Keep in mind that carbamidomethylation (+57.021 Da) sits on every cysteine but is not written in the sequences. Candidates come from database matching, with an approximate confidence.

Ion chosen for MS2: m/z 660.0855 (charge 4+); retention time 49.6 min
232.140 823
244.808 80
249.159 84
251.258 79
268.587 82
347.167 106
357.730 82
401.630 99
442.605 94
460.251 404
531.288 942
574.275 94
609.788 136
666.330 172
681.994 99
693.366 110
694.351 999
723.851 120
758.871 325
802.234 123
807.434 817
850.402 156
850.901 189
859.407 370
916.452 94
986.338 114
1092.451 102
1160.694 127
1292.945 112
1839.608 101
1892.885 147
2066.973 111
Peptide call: KNAM[Oxidation]FVPHYNLNANSIIYALN[Deamidated]GR (probable, 90%)
PTMs: oxidation on M4 and deamidation on N21
Elemental formula: C118H181N33O34S
Monoisotopic mass: 2636.3169 Da
Precursor mass error: -1.5 ppm
Share of listed intensity explained: 73%
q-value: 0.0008
Precursor neutral mass: 2636.313 Da
Peak annotations: 232.140 [y2], 347.167 [y3], 460.251 [y4], 531.288 [y5], 694.351 [y6], 807.434 [y7], 609.788 [b10++], 666.330 [b11++], 758.871 [b13++], 859.407 [b15++], 850.402 [b15-H2O++], 850.901 [b15-NH3++]

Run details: The origin of the sample is Glycine max. Recorded for this sample: material: seed (soy ingredient); extract: Tris-HCl urea DTT PVPP buffer, tryptic digest. Protein cleavage by trypsin. Setup: Q Exactive, HCD.